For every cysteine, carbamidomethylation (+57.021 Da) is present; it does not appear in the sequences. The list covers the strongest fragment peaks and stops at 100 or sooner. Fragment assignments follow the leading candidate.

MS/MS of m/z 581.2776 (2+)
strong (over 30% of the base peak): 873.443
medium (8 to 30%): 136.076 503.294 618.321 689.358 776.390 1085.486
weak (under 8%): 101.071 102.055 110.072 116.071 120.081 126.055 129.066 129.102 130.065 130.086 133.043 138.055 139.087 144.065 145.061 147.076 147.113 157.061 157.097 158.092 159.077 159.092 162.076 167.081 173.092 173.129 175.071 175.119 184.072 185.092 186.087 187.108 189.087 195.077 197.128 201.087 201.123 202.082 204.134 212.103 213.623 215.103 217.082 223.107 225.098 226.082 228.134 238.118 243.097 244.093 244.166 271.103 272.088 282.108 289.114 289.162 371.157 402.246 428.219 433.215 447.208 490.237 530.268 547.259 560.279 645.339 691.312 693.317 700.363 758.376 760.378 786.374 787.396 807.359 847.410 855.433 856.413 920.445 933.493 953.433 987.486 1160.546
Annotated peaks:
175.119: y1
289.162: y2
402.246: y3
503.294: y4
618.321: y5
689.358: y6
776.390: y7
873.443: y8
987.486: y9
175.071: b2
289.114: b3
158.092: y1-NH3
758.376: y7-H2O
855.433: y8-H2O
856.413: y8-NH3
428.219: y8-H2O++
157.061: b2-H2O
271.103: b3-H2O
272.088: b3-NH3
147.076: a2
157.097: int PS-CO
159.077: int SA
167.081: int PS-H2O
184.072: int SN-H2O
185.092: int PS
189.087: int DT-CO
202.082: int SN
212.103: int NP
217.082: int DT
228.134: int LN
371.157: int PSAD
Assignment: SSNPSADTLNR
Conf.: almost certain
Mods: none | Formula: C45H76N16O20 | Intensity explained: 62% | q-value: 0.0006 | Specificity: one end was not made by the enzyme | Residues the ladder does not order: none

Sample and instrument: Sample: Nicotiana benthamiana. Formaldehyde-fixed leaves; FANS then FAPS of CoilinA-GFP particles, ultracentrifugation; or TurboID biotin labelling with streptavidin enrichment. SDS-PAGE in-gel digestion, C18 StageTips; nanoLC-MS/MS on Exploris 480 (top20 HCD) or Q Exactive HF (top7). Sample conditions: material: leaf; extract: streptavidin-enriched biotinylated proteins; treatment: biotin labelling; method: Q Exactive HF, top7; pooled peak list. Proteins were subjected to digestion with trypsin. Note that fragments of known charge are reported as if singly charged.